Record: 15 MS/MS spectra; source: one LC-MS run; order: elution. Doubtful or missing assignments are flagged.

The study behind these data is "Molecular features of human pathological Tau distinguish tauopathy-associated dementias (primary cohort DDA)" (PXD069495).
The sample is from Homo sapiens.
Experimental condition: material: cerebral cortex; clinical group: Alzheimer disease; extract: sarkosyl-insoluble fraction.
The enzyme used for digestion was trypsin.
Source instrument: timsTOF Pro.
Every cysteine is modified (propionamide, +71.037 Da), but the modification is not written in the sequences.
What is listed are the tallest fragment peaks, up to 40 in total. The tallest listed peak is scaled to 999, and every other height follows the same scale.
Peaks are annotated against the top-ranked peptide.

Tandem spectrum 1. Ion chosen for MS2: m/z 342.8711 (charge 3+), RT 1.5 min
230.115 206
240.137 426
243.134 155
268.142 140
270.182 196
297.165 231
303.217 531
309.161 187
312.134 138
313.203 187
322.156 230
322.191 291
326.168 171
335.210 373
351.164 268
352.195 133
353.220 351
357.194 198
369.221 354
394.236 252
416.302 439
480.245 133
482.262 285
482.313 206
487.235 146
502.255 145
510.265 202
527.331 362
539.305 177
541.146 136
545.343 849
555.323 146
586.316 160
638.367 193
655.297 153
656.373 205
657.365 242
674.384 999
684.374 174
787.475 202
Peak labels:
| m/z | ion |
|---|---|
| 303.217 | y(2) |
| 416.302 | y(3) |
| 545.343 | y(4) |
| 674.384 | y(5) |
| 787.475 | y(6) |
| 394.236 | y(6)++ |
| 240.137 | b(2) |
| 353.220 | b(3) |
| 482.262 | b(4) |
| 527.331 | y(4)-H2O |
| 656.373 | y(5)-H2O |
| 657.365 | y(5)-NH3 |
| 335.210 | b(3)-H2O |
| 243.134 | LE internal |
Peptide: (pyro)-EKLEELKR, likely

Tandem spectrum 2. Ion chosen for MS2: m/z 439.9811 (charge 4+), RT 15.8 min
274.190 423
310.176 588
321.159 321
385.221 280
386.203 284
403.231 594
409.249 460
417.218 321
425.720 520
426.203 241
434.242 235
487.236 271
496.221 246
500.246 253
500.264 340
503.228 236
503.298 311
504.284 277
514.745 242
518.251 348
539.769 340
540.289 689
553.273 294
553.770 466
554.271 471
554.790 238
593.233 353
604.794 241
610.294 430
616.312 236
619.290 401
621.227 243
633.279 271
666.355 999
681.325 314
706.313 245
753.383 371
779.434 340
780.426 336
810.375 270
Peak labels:
| m/z | ion |
|---|---|
| 310.176 | y(2) |
| 409.249 | y(3) |
| 779.434 | y(7) |
| 666.355 | y(12)++ |
| 426.203 | b(4) |
| 518.251 | b(10)++ |
| 553.770 | b(11)++ |
| 554.271 | b(11)++ isotope |
Peptide: EN(-nh3)AKAKTDHGAEIVYK, long shot

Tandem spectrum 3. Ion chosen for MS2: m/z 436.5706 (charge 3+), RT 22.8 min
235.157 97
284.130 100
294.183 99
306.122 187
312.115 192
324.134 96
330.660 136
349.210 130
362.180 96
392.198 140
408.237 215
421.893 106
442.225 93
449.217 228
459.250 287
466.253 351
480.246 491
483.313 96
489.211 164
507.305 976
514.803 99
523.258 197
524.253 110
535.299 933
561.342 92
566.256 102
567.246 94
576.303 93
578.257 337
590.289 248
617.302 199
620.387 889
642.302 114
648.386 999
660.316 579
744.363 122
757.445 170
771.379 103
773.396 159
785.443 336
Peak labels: none
Peptide: not identified

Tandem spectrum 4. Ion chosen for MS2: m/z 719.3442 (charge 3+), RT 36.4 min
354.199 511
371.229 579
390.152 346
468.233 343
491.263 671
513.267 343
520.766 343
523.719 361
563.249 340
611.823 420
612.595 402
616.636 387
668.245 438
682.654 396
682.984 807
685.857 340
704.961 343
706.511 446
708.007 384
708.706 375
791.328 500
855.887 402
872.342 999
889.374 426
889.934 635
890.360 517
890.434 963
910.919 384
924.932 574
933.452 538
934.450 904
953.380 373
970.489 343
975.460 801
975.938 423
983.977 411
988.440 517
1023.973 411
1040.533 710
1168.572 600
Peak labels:
| m/z | ion |
|---|---|
| 889.374 | y(9) |
| 988.440 | y(10) |
| 371.229 | b(3) |
| 1040.533 | b(10) |
| 520.766 | b(10)++ |
| 1168.572 | b(11) |
| 889.934 | b(17)++ |
| 933.452 | b(18)++ |
| 983.977 | b(19)++ |
| 872.342 | y(9)-NH3 |
| 354.199 | b(3)-NH3 |
| 924.932 | b(18)-NH3++ |
| 975.460 | b(19)-NH3++ |
| 890.434 | b(17)++ isotope |
Peptide: KIEPELDGSAQVTSHDASTNG, very likely
Mods: none; Calculated mass: 2155.0029 Da; Intensity explained: 43%; Specificity: one end was not made by the enzyme

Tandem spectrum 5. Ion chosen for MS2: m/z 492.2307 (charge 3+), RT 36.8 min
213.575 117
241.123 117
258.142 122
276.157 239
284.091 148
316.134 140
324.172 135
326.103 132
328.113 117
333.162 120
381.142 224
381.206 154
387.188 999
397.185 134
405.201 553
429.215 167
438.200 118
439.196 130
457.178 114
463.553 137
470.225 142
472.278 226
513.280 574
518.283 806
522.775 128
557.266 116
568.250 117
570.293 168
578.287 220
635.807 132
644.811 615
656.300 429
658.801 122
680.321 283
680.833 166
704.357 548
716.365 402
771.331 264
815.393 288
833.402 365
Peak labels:
| m/z | ion |
|---|---|
| 276.157 | y(2) |
| 405.201 | y(3) |
| 518.283 | y(4) |
| 704.357 | y(5) |
| 833.402 | y(6) |
| 522.775 | y(8)++ |
| 644.811 | y(10)++ |
| 680.321 | y(11)++ |
| 258.142 | y(2)-H2O |
| 387.188 | y(3)-H2O |
| 815.393 | y(6)-H2O |
| 578.287 | y(9)-H2O++ |
| 635.807 | y(10)-H2O++ |
| 284.091 | b(3)-H2O |
| 328.113 | DET(-h2o) internal |
| 429.215 | EWI internal |
| 470.225 | ET(-h2o)KE internal |
Peptide: DADET(-h2o)KEWIEEK, likely or DAD(-h2o)ETKEWIEEK, long shot
The site of the modification is ambiguous.

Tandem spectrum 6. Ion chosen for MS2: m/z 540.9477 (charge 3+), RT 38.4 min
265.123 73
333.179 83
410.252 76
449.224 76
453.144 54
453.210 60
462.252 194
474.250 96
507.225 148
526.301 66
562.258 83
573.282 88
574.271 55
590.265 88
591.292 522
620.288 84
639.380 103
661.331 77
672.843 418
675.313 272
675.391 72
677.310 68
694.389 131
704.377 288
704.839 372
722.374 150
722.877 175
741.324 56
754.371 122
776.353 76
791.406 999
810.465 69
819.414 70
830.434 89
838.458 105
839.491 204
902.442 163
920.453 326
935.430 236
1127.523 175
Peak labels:
| m/z | ion |
|---|---|
| 333.179 | y(3) |
| 507.225 | y(4) |
| 741.324 | y(6) |
| 935.430 | y(8) |
| 704.839 | y(12)++ |
| 754.371 | y(13)++ |
| 672.843 | y(12)-CH4SO++ |
| 722.374 | y(13)-CH4SO++ |
| 722.877 | y(13)-CH4SO++ isotope |
Peptide: IVGLM(ox)RPPAYCDAK, very likely
Mods: oxidation on M5; Calculated mass: 1619.8164 Da; Intensity explained: 26%; Specificity: one end was not made by the enzyme

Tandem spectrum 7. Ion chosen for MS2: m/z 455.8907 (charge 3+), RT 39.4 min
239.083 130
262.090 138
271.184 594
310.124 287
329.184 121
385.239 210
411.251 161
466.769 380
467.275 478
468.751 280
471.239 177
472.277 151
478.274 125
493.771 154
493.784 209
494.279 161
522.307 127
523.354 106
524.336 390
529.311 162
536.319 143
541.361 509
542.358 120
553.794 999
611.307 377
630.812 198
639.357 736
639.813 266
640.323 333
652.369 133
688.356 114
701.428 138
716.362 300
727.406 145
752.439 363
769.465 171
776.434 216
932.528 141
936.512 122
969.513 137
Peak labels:
| m/z | ion |
|---|---|
| 541.361 | y(4) |
| 271.184 | y(4)++ |
| 769.465 | y(6) |
| 385.239 | y(6)++ |
| 932.528 | y(7) |
| 466.769 | y(7)++ |
| 553.794 | y(8)++ |
| 611.307 | y(9)++ |
| 639.813 | y(10)++ |
| 411.251 | y(3)-NH3 |
| 524.336 | y(4)-NH3 |
| 639.357 | y(5)-NH3 |
| 752.439 | y(6)-NH3 |
| 630.812 | y(10)-H2O++ |
Peptide: SGN(deam)CYLDIRPR, near certain
Mods: deamidation on N3; Calculated mass: 1364.6507 Da; Intensity explained: 54%

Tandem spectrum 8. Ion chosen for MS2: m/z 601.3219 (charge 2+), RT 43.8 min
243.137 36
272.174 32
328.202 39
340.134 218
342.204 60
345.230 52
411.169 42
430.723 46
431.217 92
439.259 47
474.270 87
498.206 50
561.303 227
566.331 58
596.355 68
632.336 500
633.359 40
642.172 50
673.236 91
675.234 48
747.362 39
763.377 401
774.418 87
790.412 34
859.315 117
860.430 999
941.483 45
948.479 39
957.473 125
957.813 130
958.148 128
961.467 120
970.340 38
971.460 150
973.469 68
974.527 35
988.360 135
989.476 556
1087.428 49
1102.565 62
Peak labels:
| m/z | ion |
|---|---|
| 345.230 | y(3) |
| 474.270 | y(4) |
| 561.303 | y(5) |
| 632.336 | y(6) |
| 763.377 | y(7) |
| 860.430 | y(8) |
| 430.723 | y(8)++ |
| 989.476 | y(9) |
| 1102.565 | y(10) |
| 342.204 | b(3) |
| 439.259 | b(4) |
| 328.202 | y(3)-NH3 |
| 971.460 | y(9)-H2O |
| 243.137 | IE internal |
Peptide: VIEPMASEGLR, near certain
Mods: none; Calculated mass: 1200.6173 Da; Intensity explained: 62%; Specificity: one end was not made by the enzyme

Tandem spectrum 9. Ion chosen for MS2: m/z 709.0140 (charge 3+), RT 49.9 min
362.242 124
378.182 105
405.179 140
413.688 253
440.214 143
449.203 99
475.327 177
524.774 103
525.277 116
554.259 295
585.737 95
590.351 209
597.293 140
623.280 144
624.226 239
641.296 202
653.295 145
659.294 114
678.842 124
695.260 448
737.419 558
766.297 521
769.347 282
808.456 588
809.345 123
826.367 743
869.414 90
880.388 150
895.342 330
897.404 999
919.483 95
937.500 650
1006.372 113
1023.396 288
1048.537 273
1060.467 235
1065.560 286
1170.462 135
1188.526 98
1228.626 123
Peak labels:
| m/z | ion |
|---|---|
| 362.242 | y(3) |
| 475.327 | y(4) |
| 590.351 | y(5) |
| 737.419 | y(6) |
| 808.456 | y(7) |
| 937.500 | y(8) |
| 1065.560 | y(9) |
| 1228.626 | y(10) |
| 678.842 | y(12)++ |
| 641.296 | b(6) |
| 769.347 | b(7) |
| 826.367 | b(8) |
| 897.404 | b(9) |
| 1060.467 | b(10) |
| 1188.526 | b(11) |
| 919.483 | y(8)-H2O |
| 1048.537 | y(9)-NH3 |
| 524.774 | y(9)-NH3++ |
| 440.214 | b(4)-H2O |
| 554.259 | b(5)-H2O |
| 623.280 | b(6)-H2O |
| 809.345 | b(8)-NH3 |
| 880.388 | b(9)-NH3 |
| 869.414 | a(9) |
| 525.277 | y(9)-NH3++ isotope |
Peptide: QTIDNS(-h2o)QGAYQEAFDISKK, long shot or QT(-h2o)IDNSQGAYQEAFDISKK, long shot or QTID(-h2o)NSQGAYQEAFDISKK, long shot
The site of the modification is ambiguous.

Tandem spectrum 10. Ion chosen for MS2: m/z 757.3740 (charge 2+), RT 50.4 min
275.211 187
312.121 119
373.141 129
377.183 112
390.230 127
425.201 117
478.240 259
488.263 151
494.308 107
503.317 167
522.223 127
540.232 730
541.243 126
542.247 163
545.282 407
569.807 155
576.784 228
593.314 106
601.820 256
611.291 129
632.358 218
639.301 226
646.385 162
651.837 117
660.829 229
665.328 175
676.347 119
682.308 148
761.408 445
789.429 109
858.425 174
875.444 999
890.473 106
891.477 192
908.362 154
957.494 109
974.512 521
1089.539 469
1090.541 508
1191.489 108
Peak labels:
| m/z | ion |
|---|---|
| 275.211 | y(2) |
| 390.230 | y(3) |
| 503.317 | y(4) |
| 632.358 | y(5) |
| 761.408 | y(6) |
| 875.444 | y(7) |
| 974.512 | y(8) |
| 1089.539 | y(9) |
| 545.282 | y(9)++ |
| 601.820 | y(10)++ |
| 312.121 | b(3) |
| 425.201 | b(4) |
| 540.232 | b(5) |
| 639.301 | b(6) |
| 858.425 | y(7)-NH3 |
| 957.494 | y(8)-NH3 |
| 593.314 | y(10)-NH3++ |
| 522.223 | b(5)-H2O |
| 1090.541 | y(9) isotope |
Peptide: (pyro)-EAELDVNEELDKK, likely

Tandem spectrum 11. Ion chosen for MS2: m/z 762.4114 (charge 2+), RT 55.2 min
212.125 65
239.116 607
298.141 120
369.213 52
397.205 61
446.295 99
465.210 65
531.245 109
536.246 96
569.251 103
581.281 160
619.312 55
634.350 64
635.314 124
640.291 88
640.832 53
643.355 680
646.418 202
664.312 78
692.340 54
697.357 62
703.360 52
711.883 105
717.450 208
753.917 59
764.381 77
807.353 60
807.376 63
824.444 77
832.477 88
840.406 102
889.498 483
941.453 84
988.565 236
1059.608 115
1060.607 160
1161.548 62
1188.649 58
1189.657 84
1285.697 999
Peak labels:
| m/z | ion |
|---|---|
| 446.295 | y(4) |
| 646.418 | y(6) |
| 717.450 | y(7) |
| 832.477 | y(8) |
| 889.498 | y(9) |
| 988.565 | y(10) |
| 1059.608 | y(11) |
| 1188.649 | y(12) |
| 1285.697 | y(13) |
| 643.355 | y(13)++ |
| 711.883 | y(14)++ |
| 239.116 | b(2) |
| 465.210 | b(4) |
| 536.246 | b(5) |
| 635.314 | b(6) |
| 692.340 | b(7) |
| 807.353 | b(8) |
| 634.350 | y(13)-H2O++ |
| 703.360 | y(14)-NH3++ |
| 1161.548 | b(12)-H2O |
| 581.281 | b(12)-H2O++ |
| 298.141 | PEA internal |
| 397.205 | PEAV internal |
| 1189.657 | y(12) isotope |
Peptide: THPEAVGDASLTVVK, near certain
Mods: none; Calculated mass: 1522.7991 Da; Intensity explained: 79%; Specificity: one end was not made by the enzyme

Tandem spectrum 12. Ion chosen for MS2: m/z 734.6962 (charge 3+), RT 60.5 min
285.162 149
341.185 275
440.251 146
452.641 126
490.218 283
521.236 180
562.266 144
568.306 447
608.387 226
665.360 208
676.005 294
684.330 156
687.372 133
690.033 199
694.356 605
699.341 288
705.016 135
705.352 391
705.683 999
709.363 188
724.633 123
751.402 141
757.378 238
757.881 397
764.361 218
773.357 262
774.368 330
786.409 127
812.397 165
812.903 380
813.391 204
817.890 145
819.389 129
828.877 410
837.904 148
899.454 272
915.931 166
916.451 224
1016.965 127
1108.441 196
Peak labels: none
Peptide: unknown

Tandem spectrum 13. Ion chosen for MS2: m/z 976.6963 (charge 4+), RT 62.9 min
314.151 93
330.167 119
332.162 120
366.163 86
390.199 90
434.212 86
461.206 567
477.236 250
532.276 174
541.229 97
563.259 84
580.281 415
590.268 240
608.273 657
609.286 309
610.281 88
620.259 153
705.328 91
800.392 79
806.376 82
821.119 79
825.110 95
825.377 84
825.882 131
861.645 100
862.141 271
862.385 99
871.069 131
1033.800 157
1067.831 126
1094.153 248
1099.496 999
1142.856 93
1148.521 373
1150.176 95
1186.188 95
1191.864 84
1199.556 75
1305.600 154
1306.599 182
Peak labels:
| m/z | ion |
|---|---|
| 620.259 | y(4) |
| 563.259 | y(14)+++ |
| 1199.556 | y(22)++ |
| 1305.600 | y(24)++ |
| 1099.496 | y(31)+++ |
| 1148.521 | y(32)+++ |
| 332.162 | b(3) |
| 461.206 | b(4) |
| 608.273 | b(5) |
| 705.328 | b(6) |
| 806.376 | b(7) |
| 314.151 | b(3)-H2O |
| 590.268 | b(5)-H2O |
| 580.281 | a(5) |
| 330.167 | SLE internal |
| 390.199 | LEF internal |
| 477.236 | SLEF internal |
Peptide: MSLEFPTGDSTQPN(deam)GGLSHTGTPKPSGVQMDQPCCR, likely

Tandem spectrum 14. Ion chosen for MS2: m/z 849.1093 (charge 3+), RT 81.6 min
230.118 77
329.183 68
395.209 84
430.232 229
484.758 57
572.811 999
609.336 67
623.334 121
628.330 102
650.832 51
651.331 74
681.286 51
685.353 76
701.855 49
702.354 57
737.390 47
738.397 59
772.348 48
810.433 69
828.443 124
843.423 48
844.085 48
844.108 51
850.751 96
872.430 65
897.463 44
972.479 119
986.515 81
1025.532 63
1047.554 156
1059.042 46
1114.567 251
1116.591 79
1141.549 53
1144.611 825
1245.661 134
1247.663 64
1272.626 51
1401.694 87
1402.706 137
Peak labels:
| m/z | ion |
|---|---|
| 395.209 | y(3) |
| 609.336 | y(5) |
| 737.390 | y(6) |
| 1047.554 | y(9) |
| 1144.611 | y(10) |
| 572.811 | y(10)++ |
| 1245.661 | y(11) |
| 623.334 | y(11)++ |
| 230.118 | b(2) |
| 329.183 | b(3) |
| 430.232 | b(4) |
| 628.330 | b(6) |
| 828.443 | b(8) |
| 986.515 | b(10) |
| 1114.567 | b(11) |
| 1401.694 | b(13) |
| 810.433 | b(8)-H2O |
| 897.463 | b(9)-H2O |
| 843.423 | prec-NH3+++ |
| 1402.706 | b(13) isotope |
Peptide: TQVTPTSLSAQWTPPNVQLTGYR, near certain
Mods: none; Calculated mass: 2544.2973 Da; Intensity explained: 75%; Specificity: one end was not made by the enzyme

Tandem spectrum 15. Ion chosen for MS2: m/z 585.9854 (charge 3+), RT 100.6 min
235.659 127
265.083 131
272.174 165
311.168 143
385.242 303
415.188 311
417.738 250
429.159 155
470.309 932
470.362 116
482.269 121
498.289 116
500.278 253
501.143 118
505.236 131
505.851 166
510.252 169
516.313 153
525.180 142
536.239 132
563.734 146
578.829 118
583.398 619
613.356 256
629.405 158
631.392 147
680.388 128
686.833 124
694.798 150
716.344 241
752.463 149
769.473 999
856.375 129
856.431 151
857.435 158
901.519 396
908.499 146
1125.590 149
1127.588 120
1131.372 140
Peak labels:
| m/z | ion |
|---|---|
| 470.309 | y(4) |
| 235.659 | y(4)++ |
| 583.398 | y(5) |
| 769.473 | y(6) |
| 385.242 | y(6)++ |
| 500.278 | b(5) |
| 613.356 | b(6) |
| 856.431 | b(8) |
| 1125.590 | y(9)-H2O |
| 482.269 | b(5)-H2O |
| 857.435 | b(8) isotope |
Peptide: TVLDAIDQMWLPVVR, very likely
Mods: none; Calculated mass: 1754.9389 Da; Intensity explained: 46%; Specificity: one end was not made by the enzyme